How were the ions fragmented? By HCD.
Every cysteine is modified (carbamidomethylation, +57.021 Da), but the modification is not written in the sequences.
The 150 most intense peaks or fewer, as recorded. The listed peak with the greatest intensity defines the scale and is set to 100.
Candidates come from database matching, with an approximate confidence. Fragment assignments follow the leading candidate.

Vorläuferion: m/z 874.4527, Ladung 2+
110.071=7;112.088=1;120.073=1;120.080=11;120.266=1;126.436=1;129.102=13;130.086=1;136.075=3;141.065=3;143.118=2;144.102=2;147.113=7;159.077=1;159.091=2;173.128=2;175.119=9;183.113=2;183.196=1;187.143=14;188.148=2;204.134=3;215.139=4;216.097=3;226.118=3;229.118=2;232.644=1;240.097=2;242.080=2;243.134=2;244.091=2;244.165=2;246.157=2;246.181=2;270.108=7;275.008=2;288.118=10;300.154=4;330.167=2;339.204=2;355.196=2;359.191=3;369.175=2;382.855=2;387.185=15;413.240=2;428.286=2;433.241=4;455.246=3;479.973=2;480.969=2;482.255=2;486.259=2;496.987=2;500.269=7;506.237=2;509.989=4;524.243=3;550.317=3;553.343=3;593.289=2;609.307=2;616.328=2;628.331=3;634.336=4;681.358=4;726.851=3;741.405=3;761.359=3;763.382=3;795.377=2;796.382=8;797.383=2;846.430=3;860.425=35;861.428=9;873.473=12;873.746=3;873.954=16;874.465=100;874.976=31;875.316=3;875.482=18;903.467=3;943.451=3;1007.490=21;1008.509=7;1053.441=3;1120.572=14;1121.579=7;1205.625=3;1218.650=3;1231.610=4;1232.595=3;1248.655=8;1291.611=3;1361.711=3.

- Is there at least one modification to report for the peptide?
  Nope.

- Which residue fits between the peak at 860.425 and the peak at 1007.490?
  They sit 147.065 apart, and that matches phenylalanine (F) (residue mass 147.068).

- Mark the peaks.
  - 147.11: y1+
- 204.13: y2+
- 506.24: y5+
- 634.34: y6+
- 763.38: y7+
- 860.43: y8+
- 1007.49: y9+
- 1120.57: y10+
- 1248.66: y11+
- 1361.71: y12+
- 681.36: y12++
- 159.08: b2+
- 288.12: b3+
- 387.19: b4+
- 500.27: b5+
- 628.33: b6+
- 741.41: b7+
- 129.10: y1-H2O+
- 130.09: y1-NH3+
- 1231.61: y11-NH3+
- 141.07: b2-H2O+
- 270.11: b3-H2O+
- 369.18: b4-H2O+
- 482.26: b5-H2O+
- 359.19: a4+
- 229.12: internal EV
- 330.17: internal TEV
- 355.20: internal PEK
- 120.08: immonium F
- 861.43: y8+ isotope
- 1121.58: y10+ isotope

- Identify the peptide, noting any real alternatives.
  GTEVIQLFPEKGNMGK
Estimated confidence: almost certain

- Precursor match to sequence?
  Expected m/z 874.4560; deviation -3.8 ppm.

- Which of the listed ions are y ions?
  y1, y2, y5, y6, y7, y8, y9, y10, y11 and y12.